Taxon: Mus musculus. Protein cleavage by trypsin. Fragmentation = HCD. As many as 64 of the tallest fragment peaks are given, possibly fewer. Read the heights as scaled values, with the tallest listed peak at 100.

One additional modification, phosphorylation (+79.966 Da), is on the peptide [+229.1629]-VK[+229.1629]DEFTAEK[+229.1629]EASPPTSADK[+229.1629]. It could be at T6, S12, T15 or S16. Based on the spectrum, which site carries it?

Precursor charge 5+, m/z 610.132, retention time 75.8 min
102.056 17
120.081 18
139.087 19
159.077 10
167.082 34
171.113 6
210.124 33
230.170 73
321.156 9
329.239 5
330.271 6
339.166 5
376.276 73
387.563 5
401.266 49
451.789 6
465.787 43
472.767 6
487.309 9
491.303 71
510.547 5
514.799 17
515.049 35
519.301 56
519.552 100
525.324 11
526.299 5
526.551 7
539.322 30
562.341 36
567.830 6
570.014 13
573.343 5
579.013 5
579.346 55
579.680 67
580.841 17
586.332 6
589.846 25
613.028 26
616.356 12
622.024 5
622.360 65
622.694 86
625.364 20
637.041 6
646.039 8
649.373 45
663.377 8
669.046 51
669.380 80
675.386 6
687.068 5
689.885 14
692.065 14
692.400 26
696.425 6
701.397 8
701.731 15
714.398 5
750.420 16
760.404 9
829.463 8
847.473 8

Fits S12, not T15: y7++ at 472.767, y5+ at 750.420 and y6+ at 847.473. The fragment evidence, y4+ at 649.373, y5+ at 750.420 and y6+ at 847.473, agrees with S12 but not with S16. When tested against b9+++ at 579.346, b6++ at 589.846 and b10+++ at 622.360, the placement at S12 holds and the placement at T6 does not. The modification is assigned to S12: [+229.1629]-VK[+229.1629]DEFTAEK[+229.1629]EAS[+79.9663]PPTSADK[+229.1629].

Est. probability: 95%
Labelled peaks:
622.694	b10+++ isotope
376.276	y1+
230.170	intact tag
491.303	y2+
579.680	b9+++ isotope
622.360	b10+++
579.346	b9+++
401.266	b3++
649.373	y4+
465.787	b4++
562.341	y3+
539.322	b5++
589.846	b6++
625.364	b7++
120.081	imm(F)
580.841	b6-H2O++
102.056	imm(E)
750.420	y5+
689.885	b8++
616.356	b7-H2O++
159.077	internal SA
487.309	internal EK[+229.1629]
646.039	b11+++
829.463	y6-H2O+
847.473	y6+
472.767	y7++
329.239	b1+